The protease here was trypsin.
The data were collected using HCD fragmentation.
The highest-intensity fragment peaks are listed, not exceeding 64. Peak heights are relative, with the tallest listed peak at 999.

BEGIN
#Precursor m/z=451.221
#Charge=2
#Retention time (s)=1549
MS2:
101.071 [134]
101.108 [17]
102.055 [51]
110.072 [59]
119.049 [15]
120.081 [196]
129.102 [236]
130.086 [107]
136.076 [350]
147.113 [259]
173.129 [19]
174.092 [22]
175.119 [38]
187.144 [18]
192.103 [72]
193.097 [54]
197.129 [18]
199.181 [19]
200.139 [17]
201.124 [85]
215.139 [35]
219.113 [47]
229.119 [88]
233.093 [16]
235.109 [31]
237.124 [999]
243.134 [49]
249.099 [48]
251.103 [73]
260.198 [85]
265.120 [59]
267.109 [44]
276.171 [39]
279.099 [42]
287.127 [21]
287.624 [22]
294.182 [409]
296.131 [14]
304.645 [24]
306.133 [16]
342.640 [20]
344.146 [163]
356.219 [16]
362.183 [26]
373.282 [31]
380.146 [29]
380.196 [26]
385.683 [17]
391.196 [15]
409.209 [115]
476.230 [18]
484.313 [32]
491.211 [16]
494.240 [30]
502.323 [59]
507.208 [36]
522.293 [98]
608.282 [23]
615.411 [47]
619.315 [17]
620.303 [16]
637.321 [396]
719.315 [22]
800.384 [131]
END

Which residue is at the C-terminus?
K (lysine).

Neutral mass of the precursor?
Neutral mass: 900.427 Da; formula: (m/z − 1.00728) × 2.

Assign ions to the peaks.
mz,ion
101.108,imm K
120.081,imm F
129.102,y1-H2O
130.086,y1-NH3
136.076,imm Y
147.113,y1
201.124,int. DL-CO
229.119,int. DL
237.124,a2
251.103,int. YD-CO
265.120,b2
276.171,y2-H2O
279.099,int. YD
294.182,y2
344.146,int. DLD
380.146,b3
391.196,y3-H2O
409.209,y3
491.211,int. DLDF
507.208,int. YDLD
522.293,y4
619.315,y5-H2O
637.321,y5
800.384,y6

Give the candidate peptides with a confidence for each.
1. TYDLDFK, probability 0.99
Probable co-eluting peptide: EHLNNQLEILK (3+, m/z 450.92): y2 260.198, b2 267.109, y3 373.282, b3 380.196, b4 494.240, y4 502.323, b5 608.282, y5 615.411